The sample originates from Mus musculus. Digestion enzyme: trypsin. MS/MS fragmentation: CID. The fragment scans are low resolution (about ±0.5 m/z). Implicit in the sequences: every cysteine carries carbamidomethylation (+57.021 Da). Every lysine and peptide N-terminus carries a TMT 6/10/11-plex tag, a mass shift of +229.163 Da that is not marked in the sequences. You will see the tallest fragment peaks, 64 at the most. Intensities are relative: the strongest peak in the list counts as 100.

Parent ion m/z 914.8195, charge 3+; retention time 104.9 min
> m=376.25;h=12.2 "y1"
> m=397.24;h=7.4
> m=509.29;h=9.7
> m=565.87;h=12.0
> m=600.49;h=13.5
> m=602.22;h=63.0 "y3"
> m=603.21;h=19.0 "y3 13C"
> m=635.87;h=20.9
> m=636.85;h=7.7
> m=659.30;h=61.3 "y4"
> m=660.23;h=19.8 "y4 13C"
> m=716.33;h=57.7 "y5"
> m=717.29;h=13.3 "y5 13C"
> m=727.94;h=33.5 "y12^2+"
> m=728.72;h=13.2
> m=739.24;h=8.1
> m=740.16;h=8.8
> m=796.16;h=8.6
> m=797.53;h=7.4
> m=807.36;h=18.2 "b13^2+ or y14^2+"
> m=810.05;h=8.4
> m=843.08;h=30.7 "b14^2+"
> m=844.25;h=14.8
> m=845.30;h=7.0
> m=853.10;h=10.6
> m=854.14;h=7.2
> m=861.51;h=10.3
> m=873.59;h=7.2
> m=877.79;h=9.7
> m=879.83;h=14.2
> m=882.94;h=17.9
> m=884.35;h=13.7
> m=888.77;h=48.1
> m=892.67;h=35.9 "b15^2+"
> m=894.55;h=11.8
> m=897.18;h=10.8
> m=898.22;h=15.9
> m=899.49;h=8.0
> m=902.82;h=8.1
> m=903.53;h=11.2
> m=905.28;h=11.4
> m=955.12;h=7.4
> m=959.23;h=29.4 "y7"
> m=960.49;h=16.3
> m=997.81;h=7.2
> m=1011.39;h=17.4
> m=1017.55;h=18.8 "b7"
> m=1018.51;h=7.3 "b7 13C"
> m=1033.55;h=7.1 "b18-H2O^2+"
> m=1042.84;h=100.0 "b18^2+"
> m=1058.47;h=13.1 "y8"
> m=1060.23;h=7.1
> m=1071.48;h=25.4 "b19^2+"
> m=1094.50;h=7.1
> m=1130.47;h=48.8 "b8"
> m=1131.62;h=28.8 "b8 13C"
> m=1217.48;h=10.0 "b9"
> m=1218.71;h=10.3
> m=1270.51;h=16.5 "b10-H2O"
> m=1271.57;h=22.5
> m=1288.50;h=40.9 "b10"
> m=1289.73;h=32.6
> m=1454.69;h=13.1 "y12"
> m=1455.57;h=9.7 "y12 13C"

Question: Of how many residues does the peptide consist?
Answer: Its length is 22 residues.

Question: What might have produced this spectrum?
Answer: EVSETLEISAPVEAVDQGGPEK, probability 0.99

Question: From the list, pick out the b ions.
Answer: b7, b8, b9, b10, b14, b15, b18 and b19.